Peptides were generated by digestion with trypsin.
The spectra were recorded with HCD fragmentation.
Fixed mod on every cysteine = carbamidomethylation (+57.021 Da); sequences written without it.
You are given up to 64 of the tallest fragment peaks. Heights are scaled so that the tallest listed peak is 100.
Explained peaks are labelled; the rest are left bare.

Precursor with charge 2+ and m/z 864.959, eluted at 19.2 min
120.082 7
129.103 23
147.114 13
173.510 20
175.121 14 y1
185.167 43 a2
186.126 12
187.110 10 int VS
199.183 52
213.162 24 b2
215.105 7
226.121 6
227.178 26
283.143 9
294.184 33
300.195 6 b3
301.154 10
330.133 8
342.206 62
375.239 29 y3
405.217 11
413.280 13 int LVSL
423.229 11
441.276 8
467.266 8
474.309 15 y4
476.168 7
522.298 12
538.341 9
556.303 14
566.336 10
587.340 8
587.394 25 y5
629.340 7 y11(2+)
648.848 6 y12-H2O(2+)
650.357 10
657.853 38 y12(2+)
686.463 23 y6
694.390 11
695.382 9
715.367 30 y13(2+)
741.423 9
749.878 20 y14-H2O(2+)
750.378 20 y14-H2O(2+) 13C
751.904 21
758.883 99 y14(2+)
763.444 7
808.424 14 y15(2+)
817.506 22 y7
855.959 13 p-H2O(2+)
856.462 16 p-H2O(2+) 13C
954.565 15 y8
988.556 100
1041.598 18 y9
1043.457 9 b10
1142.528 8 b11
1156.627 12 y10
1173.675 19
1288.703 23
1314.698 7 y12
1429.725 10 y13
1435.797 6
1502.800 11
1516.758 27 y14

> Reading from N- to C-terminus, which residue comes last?
Arginine (R).

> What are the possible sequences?
LVSDGTDSHMVLVSLR 99%

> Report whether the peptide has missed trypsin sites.
No missed cleavages.